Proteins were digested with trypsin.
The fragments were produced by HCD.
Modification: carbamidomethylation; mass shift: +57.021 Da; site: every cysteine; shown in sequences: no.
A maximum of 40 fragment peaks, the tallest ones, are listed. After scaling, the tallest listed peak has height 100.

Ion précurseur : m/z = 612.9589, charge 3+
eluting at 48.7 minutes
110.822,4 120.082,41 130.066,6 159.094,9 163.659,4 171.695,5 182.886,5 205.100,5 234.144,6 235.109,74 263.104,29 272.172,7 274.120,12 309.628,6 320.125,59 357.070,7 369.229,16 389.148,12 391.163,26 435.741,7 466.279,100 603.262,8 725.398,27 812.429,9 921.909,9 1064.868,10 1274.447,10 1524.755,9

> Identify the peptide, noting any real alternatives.
DFGAVSWDFSGTTPPPR 0.99

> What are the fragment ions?
466.279 = y(4); 235.109 = a(2); 320.125 = b(3); 120.082 = immonium F; 263.104 = b(2); 725.398 = y(7); 391.163 = b(4); 369.229 = y(3); 274.120 = int. SW; 389.148 = int. SWD; 812.429 = y(8); 159.094 = immonium W; 272.172 = y(2)

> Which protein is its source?
Aspartate beta-hydroxylase domain-containing protein 1 (ASPHD1, Q5U4P2), residues 223 to 239.

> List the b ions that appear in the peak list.
b2, b3 and b4.